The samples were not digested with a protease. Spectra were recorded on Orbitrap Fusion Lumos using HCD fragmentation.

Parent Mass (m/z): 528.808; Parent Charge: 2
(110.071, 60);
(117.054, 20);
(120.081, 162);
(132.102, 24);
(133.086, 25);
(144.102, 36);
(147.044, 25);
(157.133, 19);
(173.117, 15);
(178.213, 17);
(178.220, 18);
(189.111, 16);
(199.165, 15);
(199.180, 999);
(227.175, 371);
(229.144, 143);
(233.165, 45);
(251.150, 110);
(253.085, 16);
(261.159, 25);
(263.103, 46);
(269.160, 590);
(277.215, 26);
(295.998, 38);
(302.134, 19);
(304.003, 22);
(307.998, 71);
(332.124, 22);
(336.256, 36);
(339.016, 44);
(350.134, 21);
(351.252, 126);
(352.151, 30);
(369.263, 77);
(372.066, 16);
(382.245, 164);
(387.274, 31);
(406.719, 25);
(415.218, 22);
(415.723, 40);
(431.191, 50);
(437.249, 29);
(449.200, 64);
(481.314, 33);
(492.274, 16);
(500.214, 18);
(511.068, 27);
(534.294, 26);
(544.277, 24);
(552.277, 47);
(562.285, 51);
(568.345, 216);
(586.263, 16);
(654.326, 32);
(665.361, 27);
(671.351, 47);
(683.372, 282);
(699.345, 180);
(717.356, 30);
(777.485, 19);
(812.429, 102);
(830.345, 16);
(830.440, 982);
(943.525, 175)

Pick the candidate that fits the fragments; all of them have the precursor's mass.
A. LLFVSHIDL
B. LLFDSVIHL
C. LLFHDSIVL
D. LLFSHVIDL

Best fit: B
How many b and y ions match? 6 for A, 10 for B, 6 for C and 6 for D.

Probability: 0.99
Interpreted peaks:
110.071: imm H
120.081: imm F
132.102: y1
199.180: a2
227.175: b2
233.165: LF-CO internal
251.150: y2-H2O
261.159: LF internal
263.103: FD internal
269.160: y2
302.134: DSV internal
332.124: FDS-H2O internal
350.134: FDS internal
382.245: y3
406.719: y7-H2O 2+
415.218: DSVI internal
415.723: y7 2+
437.249: SVIH internal
449.200: FDSV internal
481.314: y4
568.345: y5
665.361: y6-H2O
683.372: y6
812.429: y7-H2O
830.440: y7
943.525: y8